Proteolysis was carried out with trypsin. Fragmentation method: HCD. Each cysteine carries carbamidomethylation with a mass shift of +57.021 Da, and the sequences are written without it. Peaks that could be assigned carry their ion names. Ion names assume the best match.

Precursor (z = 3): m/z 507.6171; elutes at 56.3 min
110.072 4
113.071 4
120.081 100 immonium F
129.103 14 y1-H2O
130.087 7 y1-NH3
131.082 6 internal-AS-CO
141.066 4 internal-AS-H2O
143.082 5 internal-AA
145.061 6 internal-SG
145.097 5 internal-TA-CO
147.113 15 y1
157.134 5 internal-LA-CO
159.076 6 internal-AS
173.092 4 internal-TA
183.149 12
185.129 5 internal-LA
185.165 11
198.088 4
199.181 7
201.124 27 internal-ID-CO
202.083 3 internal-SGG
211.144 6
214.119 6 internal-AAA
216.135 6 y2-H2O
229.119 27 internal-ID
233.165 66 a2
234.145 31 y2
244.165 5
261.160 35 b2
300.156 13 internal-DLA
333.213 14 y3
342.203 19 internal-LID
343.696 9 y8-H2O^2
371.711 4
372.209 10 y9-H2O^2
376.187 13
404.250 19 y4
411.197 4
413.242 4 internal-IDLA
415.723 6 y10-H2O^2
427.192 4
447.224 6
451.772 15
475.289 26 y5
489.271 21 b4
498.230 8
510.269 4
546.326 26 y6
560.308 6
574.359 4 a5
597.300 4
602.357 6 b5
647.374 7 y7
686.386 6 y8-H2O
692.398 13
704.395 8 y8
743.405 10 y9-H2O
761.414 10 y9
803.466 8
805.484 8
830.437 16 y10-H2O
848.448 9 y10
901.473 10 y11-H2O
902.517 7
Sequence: FLIDLASGGTAAAVSK - very strong, 99%
Modified residues: none; Monoisotopic mass: 1519.8246 Da; Share of listed intensity explained: 80%; Precursor neutral mass: 1519.829 Da; Residues the ladder does not order: F1-L2, I3-D4